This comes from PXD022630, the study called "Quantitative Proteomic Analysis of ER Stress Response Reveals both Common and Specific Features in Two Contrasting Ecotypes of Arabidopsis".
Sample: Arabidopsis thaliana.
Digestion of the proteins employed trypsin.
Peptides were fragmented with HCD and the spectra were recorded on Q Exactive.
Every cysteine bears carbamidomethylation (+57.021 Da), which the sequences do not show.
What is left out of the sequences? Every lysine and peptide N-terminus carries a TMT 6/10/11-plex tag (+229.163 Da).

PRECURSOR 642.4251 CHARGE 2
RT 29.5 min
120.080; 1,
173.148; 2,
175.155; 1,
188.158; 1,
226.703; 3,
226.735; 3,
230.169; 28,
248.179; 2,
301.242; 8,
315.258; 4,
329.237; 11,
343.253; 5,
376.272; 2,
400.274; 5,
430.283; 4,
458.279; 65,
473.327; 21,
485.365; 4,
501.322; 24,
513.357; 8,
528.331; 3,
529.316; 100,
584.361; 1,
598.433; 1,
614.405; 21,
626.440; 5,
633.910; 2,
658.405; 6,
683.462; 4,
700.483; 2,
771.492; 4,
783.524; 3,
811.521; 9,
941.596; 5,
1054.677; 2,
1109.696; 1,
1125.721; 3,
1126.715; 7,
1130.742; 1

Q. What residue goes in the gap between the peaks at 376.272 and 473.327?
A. The step is 97.055; proline (P) has residue mass 97.053 and matches it.

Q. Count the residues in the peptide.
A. 8 amino acid residues.

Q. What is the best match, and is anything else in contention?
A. LGLLGQPK
Chance of being right: 99%
Could also be: none close

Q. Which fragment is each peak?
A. [(230.169, "whole tag"), (315.258, "a1"), (343.253, "b1"), (376.272, "y1"), (400.274, "b2"), (473.327, "y2"), (485.365, "a3"), (513.357, "b3"), (584.361, "y3-NH3"), (626.440, "b4"), (633.910, "p-NH3^2+"), (658.405, "y4"), (683.462, "b5"), (771.492, "y5"), (783.524, "a6"), (811.521, "b6"), (941.596, "y7")]

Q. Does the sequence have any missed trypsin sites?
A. No, none.

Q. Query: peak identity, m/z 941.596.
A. Peak m/z 941.596 -> y7: the last 7 residues (GLLGQPK), charge 1+.

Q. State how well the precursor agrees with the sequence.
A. Theoretical m/z 642.4262; mass error -1.7 ppm.